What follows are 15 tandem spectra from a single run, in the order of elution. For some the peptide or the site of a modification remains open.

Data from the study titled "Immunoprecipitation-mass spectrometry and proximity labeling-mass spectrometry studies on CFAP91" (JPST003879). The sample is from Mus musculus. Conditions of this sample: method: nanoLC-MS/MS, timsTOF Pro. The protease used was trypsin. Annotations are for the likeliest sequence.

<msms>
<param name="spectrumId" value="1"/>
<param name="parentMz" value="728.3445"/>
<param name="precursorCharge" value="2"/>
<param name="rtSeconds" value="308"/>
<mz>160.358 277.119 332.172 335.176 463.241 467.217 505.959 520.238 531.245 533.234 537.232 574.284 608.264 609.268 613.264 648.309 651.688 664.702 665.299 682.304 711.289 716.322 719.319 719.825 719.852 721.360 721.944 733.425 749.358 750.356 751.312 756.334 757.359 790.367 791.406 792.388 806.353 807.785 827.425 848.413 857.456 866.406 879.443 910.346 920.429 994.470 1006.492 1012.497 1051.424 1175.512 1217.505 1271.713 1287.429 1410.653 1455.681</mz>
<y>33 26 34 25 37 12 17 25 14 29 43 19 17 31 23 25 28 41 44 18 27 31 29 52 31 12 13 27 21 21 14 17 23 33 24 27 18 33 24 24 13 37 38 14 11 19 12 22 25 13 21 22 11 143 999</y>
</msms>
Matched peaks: [(335.176, "y_2"), (520.238, "b_4"), (537.232, "y_4"), (665.299, "y_5"), (719.825, "precursor-NH3++"), (791.406, "b_7"), (1006.492, "b_9"), (1455.681, "precursor")]
Ranking:
1) KFEDATVQSDM(+57.02)K, probability 0.40
2) other, probability 0.60

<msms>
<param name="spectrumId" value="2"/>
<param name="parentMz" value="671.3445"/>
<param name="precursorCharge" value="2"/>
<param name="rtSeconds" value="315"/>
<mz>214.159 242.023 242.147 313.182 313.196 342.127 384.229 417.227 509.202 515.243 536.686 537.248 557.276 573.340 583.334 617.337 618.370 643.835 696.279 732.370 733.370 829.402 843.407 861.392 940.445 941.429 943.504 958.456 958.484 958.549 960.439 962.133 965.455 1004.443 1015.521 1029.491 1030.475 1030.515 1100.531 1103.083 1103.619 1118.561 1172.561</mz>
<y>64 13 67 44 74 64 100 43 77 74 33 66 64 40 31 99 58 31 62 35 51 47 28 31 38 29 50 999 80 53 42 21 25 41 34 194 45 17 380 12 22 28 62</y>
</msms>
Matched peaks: [(214.159, "a_2"), (242.147, "b_2"), (313.182, "b_3"), (342.127, "internal-PED"), (384.229, "b_4"), (417.227, "y_3"), (515.243, "y_9++"), (617.337, "y_5"), (732.370, "y_6"), (843.407, "y_7-H2O"), (861.392, "y_7"), (940.445, "y_8-H2O"), (941.429, "y_8-NH3"), (958.456, "y_8"), (1029.491, "y_9"), (1100.531, "y_10")]
Ranking:
1) (+57.02)-LAAAPEDTVQNR, probability 0.65
2) other, probability 0.35

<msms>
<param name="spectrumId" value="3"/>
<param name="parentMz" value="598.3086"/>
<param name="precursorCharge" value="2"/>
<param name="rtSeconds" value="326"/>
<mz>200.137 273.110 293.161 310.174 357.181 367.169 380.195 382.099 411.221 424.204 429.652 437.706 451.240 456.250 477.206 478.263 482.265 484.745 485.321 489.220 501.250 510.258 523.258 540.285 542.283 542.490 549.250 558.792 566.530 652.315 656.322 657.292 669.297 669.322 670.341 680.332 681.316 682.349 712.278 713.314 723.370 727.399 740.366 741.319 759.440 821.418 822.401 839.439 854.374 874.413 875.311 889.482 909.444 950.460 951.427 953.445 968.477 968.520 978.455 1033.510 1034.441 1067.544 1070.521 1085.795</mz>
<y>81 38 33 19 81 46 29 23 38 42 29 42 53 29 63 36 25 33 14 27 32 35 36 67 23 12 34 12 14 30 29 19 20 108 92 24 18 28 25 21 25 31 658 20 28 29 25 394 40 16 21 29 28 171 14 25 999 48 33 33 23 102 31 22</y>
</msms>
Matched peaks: [(200.137, "a_2"), (357.181, "b_3"), (411.221, "y_7-H2O++"), (456.250, "b_4"), (484.745, "y_8++"), (523.258, "y_4-NH3"), (540.285, "y_4"), (652.315, "y_5-NH3"), (656.322, "b_6"), (669.322, "y_5"), (740.366, "y_6"), (821.418, "y_7-H2O"), (822.401, "y_7-NH3"), (839.439, "y_7"), (950.460, "y_8-H2O"), (968.477, "y_8"), (1067.544, "y_9")]
Ranking:
1) (+57.02)-AVEVAELHDR, probability 0.85
2) other, probability 0.15

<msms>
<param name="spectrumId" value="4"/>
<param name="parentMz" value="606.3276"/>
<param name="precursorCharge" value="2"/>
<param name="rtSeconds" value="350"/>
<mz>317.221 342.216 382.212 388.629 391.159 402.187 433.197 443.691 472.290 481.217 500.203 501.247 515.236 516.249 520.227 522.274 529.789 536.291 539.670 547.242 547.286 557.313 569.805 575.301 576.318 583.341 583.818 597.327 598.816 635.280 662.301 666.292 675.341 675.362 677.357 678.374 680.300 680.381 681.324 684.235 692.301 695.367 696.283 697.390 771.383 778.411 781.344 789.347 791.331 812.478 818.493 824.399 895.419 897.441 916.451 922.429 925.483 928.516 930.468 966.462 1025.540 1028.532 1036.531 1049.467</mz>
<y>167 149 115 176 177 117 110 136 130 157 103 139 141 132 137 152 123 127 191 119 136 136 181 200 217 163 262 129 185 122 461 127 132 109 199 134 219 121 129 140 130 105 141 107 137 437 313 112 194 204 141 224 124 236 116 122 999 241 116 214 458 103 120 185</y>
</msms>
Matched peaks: [(317.221, "y_3"), (576.318, "y_6"), (597.327, "precursor-H2O++"), (675.341, "b_6-H2O"), (677.357, "y_7"), (778.411, "y_8"), (824.399, "b_7"), (895.419, "b_8"), (925.483, "y_9"), (966.462, "b_9")]
Ranking:
1) (+57.02)-KTFTTGMAAVK, probability 0.50
2) K(+57.02)TFTTGMAAVK, probability 0.05
3) other, probability 0.45
The site of the modification is ambiguous.

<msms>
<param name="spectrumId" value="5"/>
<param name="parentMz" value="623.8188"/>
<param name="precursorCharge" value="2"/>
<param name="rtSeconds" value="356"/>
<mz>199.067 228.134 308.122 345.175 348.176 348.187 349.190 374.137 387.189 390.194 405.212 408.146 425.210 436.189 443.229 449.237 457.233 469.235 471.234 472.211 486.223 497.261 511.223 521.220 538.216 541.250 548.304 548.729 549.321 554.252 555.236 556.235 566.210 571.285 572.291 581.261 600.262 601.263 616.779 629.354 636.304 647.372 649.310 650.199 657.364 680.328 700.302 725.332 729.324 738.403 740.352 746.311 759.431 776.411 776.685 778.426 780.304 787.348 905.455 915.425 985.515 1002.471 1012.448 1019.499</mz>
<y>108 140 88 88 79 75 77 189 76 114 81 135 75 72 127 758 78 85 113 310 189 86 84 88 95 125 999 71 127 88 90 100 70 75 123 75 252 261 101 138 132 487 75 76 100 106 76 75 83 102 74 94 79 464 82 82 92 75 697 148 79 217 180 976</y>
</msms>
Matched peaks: [(228.134, "b_2"), (345.175, "internal-VTGS"), (348.187, "y_4"), (449.237, "y_5"), (486.223, "internal-LNEE"), (548.304, "y_6"), (600.262, "b_5"), (647.372, "y_7"), (776.411, "y_8"), (905.455, "y_9"), (1002.471, "y_10-NH3"), (1019.499, "y_10")]
Ranking:
1) (+57.02)-GLNEEVVTGSGK, probability 0.65
2) other, probability 0.35

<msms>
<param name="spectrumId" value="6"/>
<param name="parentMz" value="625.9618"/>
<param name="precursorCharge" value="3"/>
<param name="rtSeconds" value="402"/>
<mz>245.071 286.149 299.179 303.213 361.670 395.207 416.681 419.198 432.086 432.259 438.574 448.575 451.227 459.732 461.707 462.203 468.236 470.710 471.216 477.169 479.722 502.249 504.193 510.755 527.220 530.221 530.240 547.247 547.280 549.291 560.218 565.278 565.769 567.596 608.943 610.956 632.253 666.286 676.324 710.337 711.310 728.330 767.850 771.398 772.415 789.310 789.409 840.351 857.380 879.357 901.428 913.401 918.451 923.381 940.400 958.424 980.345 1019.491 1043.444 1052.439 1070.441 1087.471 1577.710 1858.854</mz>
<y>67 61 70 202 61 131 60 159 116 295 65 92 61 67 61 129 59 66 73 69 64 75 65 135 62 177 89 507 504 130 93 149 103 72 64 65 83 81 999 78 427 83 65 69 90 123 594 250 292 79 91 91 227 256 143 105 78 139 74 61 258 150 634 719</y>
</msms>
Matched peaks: [(286.149, "internal-ER"), (303.213, "y_2"), (395.207, "y_6++"), (419.198, "b_3-NH3"), (432.259, "y_3"), (459.732, "y_7++"), (470.710, "b_7-H2O++"), (471.216, "b_7-H2O++ isotope"), (479.722, "b_7++"), (530.221, "internal-EDER"), (547.280, "y_4"), (565.278, "b_4"), (565.769, "y_9-H2O++"), (676.324, "y_5"), (710.337, "b_5-H2O"), (711.310, "b_5-NH3"), (728.330, "b_5"), (771.398, "y_6-H2O"), (789.409, "y_6"), (840.351, "b_6-NH3"), (857.380, "b_6"), (901.428, "y_7-NH3"), (918.451, "y_7"), (940.400, "b_7-H2O"), (958.424, "b_7"), (1019.491, "y_8"), (1070.441, "b_8-NH3"), (1087.471, "b_8"), (1577.710, "y_12")]
Ranking:
1) (+57.02)-QLHEYETELEDERK, probability 0.45
2) QLH(+57.02)EYETELEDERK, probability 0.20
3) other, probability 0.35
The site of the modification is ambiguous.

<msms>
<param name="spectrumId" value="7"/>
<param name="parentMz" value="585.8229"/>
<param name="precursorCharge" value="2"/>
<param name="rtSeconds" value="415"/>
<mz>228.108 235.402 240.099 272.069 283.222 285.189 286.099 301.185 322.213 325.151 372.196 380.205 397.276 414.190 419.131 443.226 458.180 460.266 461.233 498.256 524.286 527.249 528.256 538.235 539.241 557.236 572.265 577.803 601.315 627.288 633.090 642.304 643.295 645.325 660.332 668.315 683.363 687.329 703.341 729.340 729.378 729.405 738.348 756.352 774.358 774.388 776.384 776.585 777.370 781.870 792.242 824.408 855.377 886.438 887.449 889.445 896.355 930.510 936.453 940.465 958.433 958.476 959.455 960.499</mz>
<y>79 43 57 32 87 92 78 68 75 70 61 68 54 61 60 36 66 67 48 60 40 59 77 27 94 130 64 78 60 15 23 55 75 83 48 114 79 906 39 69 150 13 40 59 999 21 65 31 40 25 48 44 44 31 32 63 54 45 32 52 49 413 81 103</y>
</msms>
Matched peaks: [(397.276, "b_4"), (443.226, "y_3-H2O"), (461.233, "y_3"), (572.265, "y_4-H2O"), (687.329, "y_5"), (756.352, "y_6-H2O"), (774.358, "y_6"), (887.449, "y_7"), (940.465, "y_8-H2O"), (958.476, "y_8")]
Ranking:
1) VLAISPEE(+57.02)QK, probability 0.70
2) other, probability 0.30

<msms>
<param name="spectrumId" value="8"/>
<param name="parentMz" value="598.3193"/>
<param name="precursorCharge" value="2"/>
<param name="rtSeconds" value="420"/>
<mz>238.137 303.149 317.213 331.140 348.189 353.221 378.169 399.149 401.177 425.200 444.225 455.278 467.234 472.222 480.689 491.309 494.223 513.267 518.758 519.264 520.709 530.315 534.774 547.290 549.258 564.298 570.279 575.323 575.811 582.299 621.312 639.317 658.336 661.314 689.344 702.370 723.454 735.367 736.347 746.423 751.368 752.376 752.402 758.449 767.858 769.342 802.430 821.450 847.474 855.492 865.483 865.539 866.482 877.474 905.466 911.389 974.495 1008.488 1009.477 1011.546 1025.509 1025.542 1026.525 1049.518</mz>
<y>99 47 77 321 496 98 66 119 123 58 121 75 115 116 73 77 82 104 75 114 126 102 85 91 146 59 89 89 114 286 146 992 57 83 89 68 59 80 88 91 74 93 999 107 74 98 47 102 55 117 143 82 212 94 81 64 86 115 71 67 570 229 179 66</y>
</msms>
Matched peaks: [(303.149, "a_2"), (331.140, "b_2"), (348.189, "y_4"), (444.225, "b_3"), (467.234, "y_5-H2O"), (513.267, "y_10++"), (582.299, "y_6"), (621.312, "y_7-H2O"), (639.317, "y_7"), (735.367, "y_8-NH3"), (752.402, "y_8"), (847.474, "y_9-H2O"), (865.483, "y_9"), (905.466, "b_8"), (974.495, "b_9-H2O"), (1008.488, "y_10-NH3"), (1025.509, "y_10"), (1049.518, "b_10")]
Ranking:
1) (+57.02)-IC(+57.02)LLGPHGSGK, probability 0.85
2) other, probability 0.15

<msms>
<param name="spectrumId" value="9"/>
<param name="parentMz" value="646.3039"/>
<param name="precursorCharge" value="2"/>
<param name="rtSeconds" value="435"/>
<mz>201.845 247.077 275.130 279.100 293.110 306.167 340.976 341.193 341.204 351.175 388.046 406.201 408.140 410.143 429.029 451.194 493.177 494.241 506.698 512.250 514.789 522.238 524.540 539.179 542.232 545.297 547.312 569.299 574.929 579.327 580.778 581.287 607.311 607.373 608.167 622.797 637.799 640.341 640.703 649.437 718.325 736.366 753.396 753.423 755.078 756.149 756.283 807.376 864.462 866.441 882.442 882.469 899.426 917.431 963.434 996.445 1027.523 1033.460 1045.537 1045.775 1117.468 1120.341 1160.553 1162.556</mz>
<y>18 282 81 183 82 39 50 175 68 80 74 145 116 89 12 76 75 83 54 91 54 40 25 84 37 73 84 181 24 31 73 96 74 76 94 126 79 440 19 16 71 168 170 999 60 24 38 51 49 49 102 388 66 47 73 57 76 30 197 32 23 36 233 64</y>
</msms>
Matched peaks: [(247.077, "b_2"), (293.110, "internal-YE"), (341.193, "y_2"), (408.140, "internal-DYE"), (410.143, "b_3"), (539.179, "b_4"), (569.299, "y_4"), (580.778, "y_9++"), (637.799, "precursor-NH3++"), (640.341, "y_5"), (753.423, "y_6"), (864.462, "y_7-H2O"), (882.469, "y_7"), (1027.523, "y_8-H2O"), (1045.537, "y_8"), (1160.553, "y_9")]
Ranking:
1) MDYELAEVH(+57.02)K, probability 0.75
2) other, probability 0.25

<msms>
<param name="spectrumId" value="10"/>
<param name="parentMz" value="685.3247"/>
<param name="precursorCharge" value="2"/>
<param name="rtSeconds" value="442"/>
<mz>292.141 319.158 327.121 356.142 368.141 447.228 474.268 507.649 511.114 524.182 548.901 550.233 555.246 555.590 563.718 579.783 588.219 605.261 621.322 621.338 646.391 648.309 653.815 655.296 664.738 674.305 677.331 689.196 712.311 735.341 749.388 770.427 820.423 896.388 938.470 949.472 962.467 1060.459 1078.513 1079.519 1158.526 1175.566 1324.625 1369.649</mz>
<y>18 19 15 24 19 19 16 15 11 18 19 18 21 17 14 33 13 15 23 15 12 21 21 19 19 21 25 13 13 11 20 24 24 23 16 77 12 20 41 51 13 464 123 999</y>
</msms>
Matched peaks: [(292.141, "b_2"), (356.142, "internal-PEE"), (474.268, "y_4"), (550.233, "b_4"), (579.783, "y_10-NH3++"), (621.338, "y_5"), (749.388, "y_6"), (820.423, "y_7"), (896.388, "b_7"), (949.472, "y_8"), (1078.513, "y_9"), (1079.519, "y_9 isotope"), (1158.526, "y_10-NH3"), (1175.566, "y_10"), (1369.649, "precursor")]
Ranking:
1) (+57.02)-HPEEAQFLGER, probability 0.70
2) H(+57.02)PEEAQFLGER, probability 0.20
The site of the modification is ambiguous.

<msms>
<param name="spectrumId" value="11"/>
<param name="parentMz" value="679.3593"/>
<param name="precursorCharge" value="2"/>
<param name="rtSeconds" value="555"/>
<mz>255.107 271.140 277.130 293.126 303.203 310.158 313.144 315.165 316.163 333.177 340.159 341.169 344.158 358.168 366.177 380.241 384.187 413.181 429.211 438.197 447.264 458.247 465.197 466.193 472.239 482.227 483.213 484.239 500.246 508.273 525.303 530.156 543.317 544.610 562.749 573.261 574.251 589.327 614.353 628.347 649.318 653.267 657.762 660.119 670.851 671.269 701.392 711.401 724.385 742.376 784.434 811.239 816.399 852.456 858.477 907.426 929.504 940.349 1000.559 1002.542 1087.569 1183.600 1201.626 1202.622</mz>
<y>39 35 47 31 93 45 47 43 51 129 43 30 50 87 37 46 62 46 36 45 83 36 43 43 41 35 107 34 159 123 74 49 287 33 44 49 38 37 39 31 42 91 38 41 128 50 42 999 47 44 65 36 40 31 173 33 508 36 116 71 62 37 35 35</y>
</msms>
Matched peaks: [(271.140, "b_3"), (316.163, "y_3-NH3"), (340.159, "b_4-H2O"), (358.168, "b_4"), (429.211, "b_5"), (482.227, "b_6-H2O"), (483.213, "b_6-NH3"), (500.246, "b_6"), (670.851, "precursor-NH3++"), (858.477, "y_9"), (929.504, "y_10"), (1000.559, "y_11"), (1087.569, "y_12"), (1183.600, "b_14")]
Ranking:
1) AQASAAPKAGTATGR, probability 0.50
2) other, probability 0.50

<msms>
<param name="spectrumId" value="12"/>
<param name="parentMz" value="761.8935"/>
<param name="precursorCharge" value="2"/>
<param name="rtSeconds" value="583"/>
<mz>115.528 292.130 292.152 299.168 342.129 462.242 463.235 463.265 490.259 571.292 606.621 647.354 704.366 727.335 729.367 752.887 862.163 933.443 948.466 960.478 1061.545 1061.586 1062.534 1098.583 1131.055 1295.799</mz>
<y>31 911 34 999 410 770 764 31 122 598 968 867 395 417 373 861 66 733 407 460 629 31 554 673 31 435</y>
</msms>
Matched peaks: [(299.168, "b_2"), (462.242, "b_3"), (490.259, "y_5"), (704.366, "b_5"), (752.887, "precursor-H2O++"), (948.466, "y_9"), (1061.545, "y_10")]
Ranking:
1) (+57.02)-LQYLETEVQSAGK, probability 0.40
2) other, probability 0.60

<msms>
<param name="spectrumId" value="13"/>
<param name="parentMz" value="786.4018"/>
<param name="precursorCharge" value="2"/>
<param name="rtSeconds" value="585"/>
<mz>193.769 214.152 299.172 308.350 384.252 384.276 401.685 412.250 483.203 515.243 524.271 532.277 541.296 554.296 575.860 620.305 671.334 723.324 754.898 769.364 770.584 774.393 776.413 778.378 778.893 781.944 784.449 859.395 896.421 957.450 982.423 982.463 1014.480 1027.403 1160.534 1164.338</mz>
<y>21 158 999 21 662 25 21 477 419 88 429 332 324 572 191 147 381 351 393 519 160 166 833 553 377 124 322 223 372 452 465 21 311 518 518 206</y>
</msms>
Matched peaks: [(299.172, "b_3"), (412.250, "b_4"), (515.243, "y_4-NH3"), (524.271, "b_5-NH3"), (532.277, "y_4"), (541.296, "b_5"), (774.393, "y_6"), (1014.480, "y_8-NH3"), (1160.534, "y_9")]
Ranking:
1) IGQLEEQLEQE(+57.02)AK, probability 0.35
2) other, probability 0.65

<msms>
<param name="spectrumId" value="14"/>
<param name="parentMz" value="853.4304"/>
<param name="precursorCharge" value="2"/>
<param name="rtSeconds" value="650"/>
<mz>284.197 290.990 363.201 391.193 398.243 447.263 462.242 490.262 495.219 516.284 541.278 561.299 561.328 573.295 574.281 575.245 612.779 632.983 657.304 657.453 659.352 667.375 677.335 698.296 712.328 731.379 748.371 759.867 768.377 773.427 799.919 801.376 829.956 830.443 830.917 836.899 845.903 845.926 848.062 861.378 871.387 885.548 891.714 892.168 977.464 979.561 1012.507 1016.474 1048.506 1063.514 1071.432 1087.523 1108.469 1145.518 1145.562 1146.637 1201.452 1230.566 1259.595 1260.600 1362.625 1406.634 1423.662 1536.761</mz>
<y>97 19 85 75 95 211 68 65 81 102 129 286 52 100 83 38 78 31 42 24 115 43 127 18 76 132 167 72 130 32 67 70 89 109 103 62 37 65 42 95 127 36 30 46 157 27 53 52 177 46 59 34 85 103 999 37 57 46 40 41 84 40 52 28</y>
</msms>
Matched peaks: [(284.197, "b_3"), (447.263, "b_4"), (490.262, "internal-VIYN"), (561.299, "b_5"), (677.335, "y_5"), (748.371, "y_6"), (759.867, "y_13-NH3++"), (768.377, "y_13++"), (830.443, "b_8"), (977.464, "y_8"), (1012.507, "b_10-NH3"), (1048.506, "y_9"), (1145.562, "y_10"), (1259.595, "y_11"), (1260.600, "y_11 isotope")]
Ranking:
1) AVIYNPATQAD(+57.02)WTAK, probability 0.65
2) other, probability 0.35

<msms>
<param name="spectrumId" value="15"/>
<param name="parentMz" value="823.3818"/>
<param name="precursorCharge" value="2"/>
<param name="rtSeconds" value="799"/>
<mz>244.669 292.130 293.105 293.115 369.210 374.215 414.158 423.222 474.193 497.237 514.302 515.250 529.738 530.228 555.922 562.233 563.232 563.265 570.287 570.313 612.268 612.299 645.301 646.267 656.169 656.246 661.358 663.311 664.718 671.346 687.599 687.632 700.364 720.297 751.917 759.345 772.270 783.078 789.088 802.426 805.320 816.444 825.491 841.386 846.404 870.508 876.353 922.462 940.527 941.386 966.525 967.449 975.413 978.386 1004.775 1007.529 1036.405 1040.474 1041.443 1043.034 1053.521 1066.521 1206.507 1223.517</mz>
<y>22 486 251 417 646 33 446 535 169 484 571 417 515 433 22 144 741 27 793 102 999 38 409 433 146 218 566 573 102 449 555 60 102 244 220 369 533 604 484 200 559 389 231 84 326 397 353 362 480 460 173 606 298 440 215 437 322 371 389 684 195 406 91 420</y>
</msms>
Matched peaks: [(292.130, "y_2-H2O"), (293.115, "y_2-NH3"), (423.222, "y_3"), (562.233, "b_5"), (570.287, "y_4"), (671.346, "y_5"), (805.320, "b_8"), (876.353, "b_9"), (975.413, "b_10"), (1066.521, "y_10-H2O"), (1206.507, "b_12-NH3"), (1223.517, "b_12")]
Ranking:
1) SC(+57.02)VSQGGEAVTFIQY, probability 0.85
2) other, probability 0.15